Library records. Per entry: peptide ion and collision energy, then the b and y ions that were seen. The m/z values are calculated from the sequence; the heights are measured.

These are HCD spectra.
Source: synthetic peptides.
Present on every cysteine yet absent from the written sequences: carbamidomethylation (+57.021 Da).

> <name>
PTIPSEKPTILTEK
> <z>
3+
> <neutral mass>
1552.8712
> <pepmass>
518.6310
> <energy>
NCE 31
m/e;Relative;Annotation
147.113;0.08;y1
199.108;0.29;b2
276.155;0.03;y2
312.192;0.10;b3
377.203;0.07;y3
401.239;0.20;y7²⁺
465.287;0.03;y8²⁺
490.287;0.08;y4
573.324;0.06;y10²⁺
603.371;0.04;y5
621.851;1.00;y11²⁺
625.319;0.04;b6
678.393;0.16;y12²⁺
704.419;0.05;y6
728.917;0.06;y13²⁺
753.414;0.03;b7
801.472;0.33;y7
929.567;0.03;y8
1058.609;0.02;y9
1145.641;0.03;y10
1242.694;0.04;y11

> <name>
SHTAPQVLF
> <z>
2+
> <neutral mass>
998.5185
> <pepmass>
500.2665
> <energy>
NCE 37
m/e;Relative;Annotation
166.086;1.00;y1
225.098;0.24;b2
247.622;0.06;b5²⁺
279.170;0.20;y2
311.651;0.06;b6²⁺
326.146;0.24;b3
397.183;0.61;b4
494.236;0.09;b5
622.294;0.84;b6
721.363;0.42;b7

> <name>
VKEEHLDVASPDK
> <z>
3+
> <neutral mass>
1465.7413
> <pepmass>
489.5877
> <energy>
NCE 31
m/e;Relative;Annotation
147.113;0.33;y1
228.171;0.09;b2
262.140;0.11;y2
312.161;0.14;b5²⁺
357.213;0.03;b3
359.193;0.65;y3
366.182;0.03;y7²⁺
368.703;0.07;b6²⁺
426.217;0.34;b7²⁺
446.225;0.32;y4
475.751;0.08;b8²⁺
486.256;0.01;b4
491.254;0.33;y9²⁺
511.269;0.08;b9²⁺
517.262;0.33;y5
554.785;0.07;b10²⁺
555.775;0.09;y10²⁺
616.330;0.34;y6
620.296;0.65;y11²⁺
623.315;0.33;b5
660.825;0.03;b12²⁺
684.344;1.00;y12²⁺
731.357;0.61;y7
736.399;0.02;b6
844.441;0.24;y8
851.426;0.12;b7
950.494;0.03;b8
981.500;0.07;y9
1021.531;0.04;b9
1108.563;0.04;b10
1110.543;0.05;y10
1239.585;0.01;y11

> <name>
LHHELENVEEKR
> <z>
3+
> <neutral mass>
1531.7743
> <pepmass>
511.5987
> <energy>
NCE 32
m/e;Relative;Annotation
175.119;0.26;y1
251.150;0.68;b2
259.130;0.06;b4²⁺
281.153;0.06;y4²⁺
303.214;0.33;y2
315.672;0.12;b5²⁺
330.687;0.12;y5²⁺
380.193;0.26;b6²⁺
387.709;0.09;y6²⁺
388.209;0.18;b3
432.257;0.24;y3
437.214;0.36;b7²⁺
452.230;0.05;y7²⁺
486.749;0.09;b8²⁺
508.772;0.05;y8²⁺
517.252;0.19;b4
561.299;0.84;y4
573.293;0.10;y9²⁺
630.336;0.14;b5
641.823;1.00;y10²⁺
660.367;0.23;y5
710.352;0.07;y11²⁺
759.378;0.15;b6
774.410;0.27;y6
873.421;0.19;b7
903.453;0.15;y7
1016.537;0.21;y8
1145.580;0.12;y9

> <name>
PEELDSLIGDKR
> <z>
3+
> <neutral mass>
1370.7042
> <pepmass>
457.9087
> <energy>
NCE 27
m/e;Relative;Annotation
152.111;0.08;y2²⁺
175.119;0.11;y1
227.103;0.16;b2
238.135;0.10;y4²⁺
294.677;0.31;y5²⁺
303.214;0.62;y2
351.219;0.02;y6²⁺
356.145;0.15;b3
394.735;0.11;y7²⁺
418.241;0.07;y3
452.248;0.10;y8²⁺
469.229;0.10;b4
475.262;1.00;y4
508.790;0.11;y9²⁺
573.312;0.30;y10²⁺
584.256;0.25;b5
588.346;0.70;y5
637.833;0.31;y11²⁺
671.288;0.36;b6
701.430;0.06;y6
784.372;0.16;b7
788.462;0.07;y7
903.489;0.10;y8
1016.573;0.03;y9
1069.505;0.02;b10

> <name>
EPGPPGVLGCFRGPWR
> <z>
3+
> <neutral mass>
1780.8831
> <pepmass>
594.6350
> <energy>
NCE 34
m/e;Relative;Annotation
175.119;0.05;y1
515.273;0.03;y4
518.251;0.09;y8²⁺
574.793;0.17;y9²⁺
624.327;0.09;y10²⁺
652.838;0.26;y11²⁺
701.364;1.00;y12²⁺
749.890;0.07;y13²⁺
778.401;0.33;y14²⁺

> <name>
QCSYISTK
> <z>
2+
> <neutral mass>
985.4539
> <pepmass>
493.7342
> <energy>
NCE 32
m/e;Relative;Annotation
147.113;0.34;y1
248.160;0.33;y2
289.096;0.07;b2
335.193;1.00;y3
429.705;0.03;y7²⁺
448.277;0.46;y4
611.340;0.26;y5
698.372;0.74;y6
840.356;0.03;b7
858.403;0.14;y7